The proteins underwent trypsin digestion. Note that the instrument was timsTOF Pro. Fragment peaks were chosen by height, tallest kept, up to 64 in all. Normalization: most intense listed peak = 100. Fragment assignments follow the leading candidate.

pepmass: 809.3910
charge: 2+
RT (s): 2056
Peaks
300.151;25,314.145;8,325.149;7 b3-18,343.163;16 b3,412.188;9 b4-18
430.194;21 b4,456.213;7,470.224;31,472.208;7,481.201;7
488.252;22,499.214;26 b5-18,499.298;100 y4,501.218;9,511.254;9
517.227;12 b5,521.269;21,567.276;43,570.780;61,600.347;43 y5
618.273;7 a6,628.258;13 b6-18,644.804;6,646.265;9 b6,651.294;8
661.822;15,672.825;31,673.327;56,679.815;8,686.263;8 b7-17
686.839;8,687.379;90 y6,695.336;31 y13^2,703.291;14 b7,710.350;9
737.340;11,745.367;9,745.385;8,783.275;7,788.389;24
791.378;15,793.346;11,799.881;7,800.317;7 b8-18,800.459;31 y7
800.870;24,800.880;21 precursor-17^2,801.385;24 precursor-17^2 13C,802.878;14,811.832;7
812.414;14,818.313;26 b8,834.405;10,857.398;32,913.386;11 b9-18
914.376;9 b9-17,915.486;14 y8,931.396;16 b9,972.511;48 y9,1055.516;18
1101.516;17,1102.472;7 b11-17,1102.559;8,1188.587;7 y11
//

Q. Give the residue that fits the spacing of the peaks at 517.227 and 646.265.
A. The peaks are 129.038 apart, matching glutamate (E) with residue mass 129.043.

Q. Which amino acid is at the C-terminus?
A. R (arginine).

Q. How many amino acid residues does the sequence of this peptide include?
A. Number of residues: 15.

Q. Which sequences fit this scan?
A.
* DINSSEGDISTPNIR | 99%

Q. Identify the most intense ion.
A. The peak at m/z 499.298 is y4: the last 4 residues (PNIR), charge 1+.

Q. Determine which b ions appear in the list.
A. b3, b4, b5, b6, b7, b8 and b9.

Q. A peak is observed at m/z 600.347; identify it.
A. The signal at m/z 600.347 is annotated y5: the last 5 residues (TPNIR), charge 1+.

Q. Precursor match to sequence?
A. Calc. m/z 809.3894, error +2.0 ppm.